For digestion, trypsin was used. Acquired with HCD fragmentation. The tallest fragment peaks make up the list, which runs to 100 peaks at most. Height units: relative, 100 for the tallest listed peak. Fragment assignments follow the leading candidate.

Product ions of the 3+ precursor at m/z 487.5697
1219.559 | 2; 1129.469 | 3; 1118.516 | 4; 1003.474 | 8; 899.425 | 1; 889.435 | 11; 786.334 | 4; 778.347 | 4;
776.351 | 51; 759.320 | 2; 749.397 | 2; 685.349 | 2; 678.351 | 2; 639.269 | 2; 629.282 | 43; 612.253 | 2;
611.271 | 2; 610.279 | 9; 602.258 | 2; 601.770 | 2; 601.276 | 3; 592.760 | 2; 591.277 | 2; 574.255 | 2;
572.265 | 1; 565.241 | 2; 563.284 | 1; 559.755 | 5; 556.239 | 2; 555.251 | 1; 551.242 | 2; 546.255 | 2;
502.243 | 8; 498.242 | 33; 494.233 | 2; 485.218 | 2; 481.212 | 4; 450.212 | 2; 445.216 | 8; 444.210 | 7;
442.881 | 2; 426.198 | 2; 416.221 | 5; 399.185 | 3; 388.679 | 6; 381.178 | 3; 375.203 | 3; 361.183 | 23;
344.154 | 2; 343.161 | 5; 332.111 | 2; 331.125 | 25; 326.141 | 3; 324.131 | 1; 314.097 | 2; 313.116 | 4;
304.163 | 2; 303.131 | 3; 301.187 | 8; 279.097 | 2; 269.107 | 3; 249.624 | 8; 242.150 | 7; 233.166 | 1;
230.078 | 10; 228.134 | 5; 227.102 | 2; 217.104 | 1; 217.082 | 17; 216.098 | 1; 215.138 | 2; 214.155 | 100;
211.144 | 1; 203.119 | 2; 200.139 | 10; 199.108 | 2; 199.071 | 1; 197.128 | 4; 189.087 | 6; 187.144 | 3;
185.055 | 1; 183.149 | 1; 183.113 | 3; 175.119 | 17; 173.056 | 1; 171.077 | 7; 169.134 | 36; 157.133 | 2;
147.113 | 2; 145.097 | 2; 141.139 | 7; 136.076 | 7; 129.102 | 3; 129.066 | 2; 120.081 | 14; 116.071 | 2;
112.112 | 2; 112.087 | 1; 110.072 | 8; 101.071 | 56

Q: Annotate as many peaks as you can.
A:
y1: 175.119
y2: 304.163
y3: 361.183
y4: 498.242
y4++: 249.624
y5: 629.282
y6: 776.351
y6++: 388.679
y7: 889.435
y7++: 445.216
y8: 1003.474
y8++: 502.243
y9++: 559.755
y10: 1219.559
y10++: 610.279
b1: 129.066
b2: 242.150
b5: 572.265
b6: 685.349
y3-NH3: 344.154
y4-NH3: 481.212
y5-H2O: 611.271
y5-NH3: 612.253
y6-NH3: 759.320
y9-NH3++: 551.242
y10-H2O++: 601.276
y10-NH3++: 601.770
a1: 101.071
a2: 214.155
int. IT-CO: 187.144
int. TD-CO: 189.087
int. IT-H2O: 197.128
int. TD-H2O: 199.071
int. NL-CO: 200.139
int. IT: 215.138
int. TD: 217.082
int. NL: 228.134
int. DN: 230.078
int. MH: 269.107
int. TDN-H2O: 313.116
int. HGE: 324.131
int. TDN: 331.125
int. DNL: 343.161
int. NLF: 375.203
int. ITDN: 444.210
imm. H: 110.072
imm. R-NH3: 112.087
imm. F: 120.081

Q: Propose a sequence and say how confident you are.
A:
1. [+57.0215]-AITDNLFMHGER: 85%

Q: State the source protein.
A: Transcobalamin 1 (TCN1, A0A0B4UD87, Leucoraja erinaceus), residues 169 to 180.